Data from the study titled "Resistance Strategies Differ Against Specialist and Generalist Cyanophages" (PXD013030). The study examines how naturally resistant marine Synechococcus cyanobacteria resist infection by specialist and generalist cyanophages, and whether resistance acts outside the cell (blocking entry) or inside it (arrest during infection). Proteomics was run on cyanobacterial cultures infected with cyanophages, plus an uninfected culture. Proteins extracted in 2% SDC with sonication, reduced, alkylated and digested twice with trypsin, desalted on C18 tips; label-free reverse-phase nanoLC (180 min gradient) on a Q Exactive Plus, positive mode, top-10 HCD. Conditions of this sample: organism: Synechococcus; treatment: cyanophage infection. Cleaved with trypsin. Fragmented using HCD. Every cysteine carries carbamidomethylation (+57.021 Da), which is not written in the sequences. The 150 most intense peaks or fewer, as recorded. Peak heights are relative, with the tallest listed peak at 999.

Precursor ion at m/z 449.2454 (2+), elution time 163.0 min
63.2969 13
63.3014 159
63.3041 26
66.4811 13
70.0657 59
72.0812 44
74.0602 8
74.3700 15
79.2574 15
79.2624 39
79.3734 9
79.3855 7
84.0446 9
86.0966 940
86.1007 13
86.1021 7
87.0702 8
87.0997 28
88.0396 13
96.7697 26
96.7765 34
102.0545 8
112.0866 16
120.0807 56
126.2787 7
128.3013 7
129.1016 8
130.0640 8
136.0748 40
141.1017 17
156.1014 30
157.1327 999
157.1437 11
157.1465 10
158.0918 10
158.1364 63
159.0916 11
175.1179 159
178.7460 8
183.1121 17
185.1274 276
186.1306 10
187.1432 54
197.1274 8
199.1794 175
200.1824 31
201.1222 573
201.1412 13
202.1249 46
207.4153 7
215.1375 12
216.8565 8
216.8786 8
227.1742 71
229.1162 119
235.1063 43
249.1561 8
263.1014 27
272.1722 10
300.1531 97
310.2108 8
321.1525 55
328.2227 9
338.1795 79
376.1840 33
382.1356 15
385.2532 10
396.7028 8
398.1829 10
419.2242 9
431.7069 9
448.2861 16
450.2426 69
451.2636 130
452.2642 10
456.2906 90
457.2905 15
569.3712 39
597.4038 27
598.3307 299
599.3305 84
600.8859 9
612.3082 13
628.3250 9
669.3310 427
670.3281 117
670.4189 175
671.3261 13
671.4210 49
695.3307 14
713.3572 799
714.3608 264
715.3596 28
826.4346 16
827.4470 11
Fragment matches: 86.10 [imm L/I], 88.04 [imm D], 112.09 [imm R-17], 120.08 [imm F], 136.07 [imm Y], 157.13 [a2], 158.09 [y1-17], 175.12 [y1], 185.13 [b2], 186.13 [b2 iso1], 201.12 [int. LD-28], 202.12 [int. LD-28 iso1], 229.12 [int. LD], 235.11 [int. DF-28], 263.10 [int. DF], 300.15 [b3], 321.15 [y2-17], 338.18 [y2], 376.18 [int. LDF], 451.26 [y3], 452.26 [y3 iso1], 598.33 [y4], 599.33 [y4 iso1], 713.36 [y5], 714.36 [y5 iso1], 715.36 [y5 iso2], 826.43 [y6]
Candidates:
1. ALDFLYR (prob. 0.99)
Modifications: none; Elemental formula: C43H64N10O11; Theoretical neutral mass: 896.4756 Da; Precursor error: +0.7 ppm; Bonds covered: 6 of 6; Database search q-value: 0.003; Neutral mass: 896.476 Da